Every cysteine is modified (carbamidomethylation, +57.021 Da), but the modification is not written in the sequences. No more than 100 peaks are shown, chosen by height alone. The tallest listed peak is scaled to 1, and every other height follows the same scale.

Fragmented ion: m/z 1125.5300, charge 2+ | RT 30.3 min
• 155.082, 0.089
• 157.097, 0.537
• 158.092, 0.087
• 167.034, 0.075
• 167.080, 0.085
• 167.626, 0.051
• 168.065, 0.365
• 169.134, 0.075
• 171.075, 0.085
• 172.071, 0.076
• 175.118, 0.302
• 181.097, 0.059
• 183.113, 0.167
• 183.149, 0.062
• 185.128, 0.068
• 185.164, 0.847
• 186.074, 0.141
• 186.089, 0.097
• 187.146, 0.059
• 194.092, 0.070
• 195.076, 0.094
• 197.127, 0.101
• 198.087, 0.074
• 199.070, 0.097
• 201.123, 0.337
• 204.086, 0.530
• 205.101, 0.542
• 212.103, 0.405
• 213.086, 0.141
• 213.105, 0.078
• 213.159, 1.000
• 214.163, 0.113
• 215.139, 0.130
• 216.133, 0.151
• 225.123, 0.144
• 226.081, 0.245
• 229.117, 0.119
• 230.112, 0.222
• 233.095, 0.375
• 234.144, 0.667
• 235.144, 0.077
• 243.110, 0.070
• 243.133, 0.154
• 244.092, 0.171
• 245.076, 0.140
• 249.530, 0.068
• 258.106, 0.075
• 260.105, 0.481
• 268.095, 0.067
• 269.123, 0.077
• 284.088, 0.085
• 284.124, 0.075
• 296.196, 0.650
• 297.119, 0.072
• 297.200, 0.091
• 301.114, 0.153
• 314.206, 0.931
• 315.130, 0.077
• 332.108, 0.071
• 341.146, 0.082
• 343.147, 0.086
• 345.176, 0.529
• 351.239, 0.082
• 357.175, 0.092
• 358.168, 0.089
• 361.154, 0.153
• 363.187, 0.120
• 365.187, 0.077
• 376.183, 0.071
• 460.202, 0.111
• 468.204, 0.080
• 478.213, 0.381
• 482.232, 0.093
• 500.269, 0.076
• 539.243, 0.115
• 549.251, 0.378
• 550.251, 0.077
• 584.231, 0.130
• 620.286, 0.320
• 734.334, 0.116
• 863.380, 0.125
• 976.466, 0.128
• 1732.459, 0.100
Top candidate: LVTMQTAGNEVELENAADESK picked at isotope +1 [moderate]; alternatively LVTMQTAGN(deam)EVELENAADESK [very weak]; alternatively LVTMQ(deam)TAGNEVELENAADESK [very weak]
Protein: ATP-dependent translocase ABCB1 (ABCB1, P08183)
Species: Homo sapiens
Precursor neutral mass: 2249.045 Da (M+1 peak)
Labelled peaks for the leading candidate:
158.092 → int NA-CO
172.071 → int GN
183.113 → int VT-H2O
185.164 → a2
186.089 → int NA
201.123 → int VT
205.101 → int TM-CO
212.103 → int QT-H2O
213.105 → int QT-H2O isotope
213.159 → b2
214.163 → b2 isotope
215.139 → int EL-CO
216.133 → y2-H2O
225.123 → int EL-H2O
226.081 → int NE-H2O
229.117 → int EV
230.112 → int QT
233.095 → int TM
234.144 → y2
235.144 → y2 isotope
243.110 → int AGN
243.133 → int EL
244.092 → int NE
245.076 → int DE
258.106 → int AAD
260.105 → int MQ
296.196 → b3-H2O
297.119 → int ENA-H2O
297.200 → b3-H2O isotope
301.114 → int GNE
314.206 → b3
315.130 → int ENA
332.108 → int DES
345.176 → y3-H2O
357.175 → int LEN
361.154 → int TMQ
363.187 → y3
460.202 → y4-H2O
478.213 → y4
549.251 → y5
550.251 → y5 isotope
620.286 → y6
734.334 → y7
863.380 → y8
976.466 → y9

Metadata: organism=Homo sapiens. Sample conditions: material: urinary exosomes. For digestion, trypsin was used. The data were collected using HCD fragmentation.